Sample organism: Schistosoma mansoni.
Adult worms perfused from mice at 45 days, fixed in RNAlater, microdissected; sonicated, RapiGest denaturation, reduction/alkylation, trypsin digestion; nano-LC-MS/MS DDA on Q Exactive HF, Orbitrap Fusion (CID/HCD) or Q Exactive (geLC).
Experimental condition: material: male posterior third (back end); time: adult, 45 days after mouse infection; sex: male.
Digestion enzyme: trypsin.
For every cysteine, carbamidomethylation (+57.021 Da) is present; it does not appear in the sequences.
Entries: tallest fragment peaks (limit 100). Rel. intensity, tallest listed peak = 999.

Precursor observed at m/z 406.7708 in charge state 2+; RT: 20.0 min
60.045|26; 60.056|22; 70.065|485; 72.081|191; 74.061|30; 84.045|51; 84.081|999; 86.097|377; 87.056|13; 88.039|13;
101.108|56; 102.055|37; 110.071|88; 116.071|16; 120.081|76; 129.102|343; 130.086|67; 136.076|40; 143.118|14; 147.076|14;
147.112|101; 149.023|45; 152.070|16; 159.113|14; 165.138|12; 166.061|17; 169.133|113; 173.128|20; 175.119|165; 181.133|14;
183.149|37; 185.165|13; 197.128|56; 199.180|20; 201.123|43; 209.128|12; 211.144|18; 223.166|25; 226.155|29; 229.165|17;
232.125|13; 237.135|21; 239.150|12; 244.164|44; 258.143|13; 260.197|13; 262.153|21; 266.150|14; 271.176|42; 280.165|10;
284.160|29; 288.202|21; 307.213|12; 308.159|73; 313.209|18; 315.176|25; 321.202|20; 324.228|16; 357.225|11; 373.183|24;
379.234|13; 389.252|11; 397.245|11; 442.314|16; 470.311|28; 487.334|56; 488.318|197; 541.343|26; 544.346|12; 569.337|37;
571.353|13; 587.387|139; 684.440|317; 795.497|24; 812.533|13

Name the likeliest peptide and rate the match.
KPVSILR
Est. probability: 0.99
Other contenders: none

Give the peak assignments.
175.119 = y1 +R | 288.202 = y2 +L | 488.318 = y4 +SI | 587.387 = y5 +V | 684.440 = y6 +P | 226.155 = b2 +KP | 271.176 = y2-NH3 | 470.311 = y4-H2O | 209.128 = b2-NH3 | 307.213 = b3-H2O | 101.108 = a1 | 812.533 = parent | 169.133 = PV-CO internal | 173.128 = SI-CO internal | 197.128 = PV internal | 201.123 = SI internal | 266.150 = PVS-H2O internal | 284.160 = PVS internal | 397.245 = PVSI internal | 60.045 = imm. S | 70.065 = imm. P | 72.081 = imm. V | 84.081 = imm. K-NH3 | 86.097 = imm. L/I

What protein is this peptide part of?
Synaptogyrin (G4VMD6), residues 24 to 30.

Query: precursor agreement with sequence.
-1.1 ppm, based on a calculated m/z of 406.7713.

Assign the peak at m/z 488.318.
Ion y4 is the peak at m/z 488.318: the last 4 residues (SILR), charge 1+.